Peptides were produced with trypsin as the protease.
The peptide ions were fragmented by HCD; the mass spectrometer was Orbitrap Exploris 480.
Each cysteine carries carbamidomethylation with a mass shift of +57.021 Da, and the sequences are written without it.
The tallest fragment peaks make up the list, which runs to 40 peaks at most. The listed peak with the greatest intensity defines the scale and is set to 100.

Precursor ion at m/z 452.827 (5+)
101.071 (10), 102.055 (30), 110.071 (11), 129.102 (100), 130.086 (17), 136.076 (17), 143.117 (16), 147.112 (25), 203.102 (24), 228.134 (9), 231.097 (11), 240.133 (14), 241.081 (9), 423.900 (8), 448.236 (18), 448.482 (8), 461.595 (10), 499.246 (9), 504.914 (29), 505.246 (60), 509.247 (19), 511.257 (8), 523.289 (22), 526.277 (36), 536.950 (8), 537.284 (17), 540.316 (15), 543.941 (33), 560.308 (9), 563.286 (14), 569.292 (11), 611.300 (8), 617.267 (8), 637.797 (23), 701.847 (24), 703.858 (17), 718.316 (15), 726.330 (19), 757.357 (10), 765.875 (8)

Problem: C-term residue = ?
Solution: K = lysine.

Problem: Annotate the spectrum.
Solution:
  101.071 imm(Q)
  102.055 imm(E)
  129.102 y1-H2O
  130.086 y1-NH3
  136.076 imm(Y)
  147.112 y1
  448.236 y4
  509.247 y8++
  543.941 y14+++
  611.300 y5
  637.797 y11++
  701.847 y12++
  726.330 y6
  757.357 y13-NH3++
  765.875 y13++

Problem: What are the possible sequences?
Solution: NAKDTTVQKAGEYKDYTAEK
Est. probability: 99%

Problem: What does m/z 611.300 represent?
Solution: The peak at m/z 611.300 comes from y5, that is, the last 5 residues (YTAEK), charge 1+.

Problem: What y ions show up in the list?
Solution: y1, y4, y5, y6, y8, y11, y12, y13 and y14.